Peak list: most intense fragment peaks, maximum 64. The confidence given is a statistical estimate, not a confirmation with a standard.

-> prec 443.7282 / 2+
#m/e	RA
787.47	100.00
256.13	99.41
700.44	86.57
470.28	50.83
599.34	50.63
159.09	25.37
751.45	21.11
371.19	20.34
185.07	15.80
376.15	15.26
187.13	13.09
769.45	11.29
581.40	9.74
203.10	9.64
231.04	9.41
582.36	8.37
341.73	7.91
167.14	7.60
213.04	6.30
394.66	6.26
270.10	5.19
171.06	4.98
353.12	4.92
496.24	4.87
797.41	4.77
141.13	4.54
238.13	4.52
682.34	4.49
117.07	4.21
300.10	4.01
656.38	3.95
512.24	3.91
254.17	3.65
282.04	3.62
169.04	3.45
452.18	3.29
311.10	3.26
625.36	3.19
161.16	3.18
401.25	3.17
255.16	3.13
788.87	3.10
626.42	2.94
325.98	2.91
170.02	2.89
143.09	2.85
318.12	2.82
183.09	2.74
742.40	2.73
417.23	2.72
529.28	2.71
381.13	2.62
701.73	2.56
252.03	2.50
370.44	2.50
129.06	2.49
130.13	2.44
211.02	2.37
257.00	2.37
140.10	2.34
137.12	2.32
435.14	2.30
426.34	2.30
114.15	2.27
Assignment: VSTEVDAR(+10) (very high, 99%)
Theoretical neutral mass: 885.4431 Da; Explained intensity: 71%; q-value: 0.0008; Protein: Transaldolase (TALDO1, P37837); Residues: 103-110; Protein's organism: Homo sapiens; Neutral mass: 885.442 Da; Stretches of unproven order: none
What each peak is: a2 at 159.09, y1-18 at 167.14, b2-18 at 169.04, y1 at 185.07, b2 at 187.13, y2-18 at 238.13, y2 at 256.13, b3-18 at 270.10, y3 at 371.19, b4 at 417.23, y4 at 470.28, y5-18 at 581.40, y5 at 599.34, y6-18 at 682.34, y6 at 700.44, y7-18 at 769.45, y7 at 787.47

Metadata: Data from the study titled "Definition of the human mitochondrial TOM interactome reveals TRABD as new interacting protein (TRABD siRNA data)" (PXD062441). Organism(s): Homo sapiens. Sample details: strain: HEK293 Flp-In T-REx; material: whole cell lysate; medium: SILAC DMEM high glucose with 10% dialyzed FBS; time: 72 h after siRNA transfection; silac mix: TRABD siRNA versus non-targeting siRNA. The proteins had been digested by trypsin. Instrument = Orbitrap Ascend; fragmentation = HCD. MS2 resolution: low (0.5 m/z tolerance).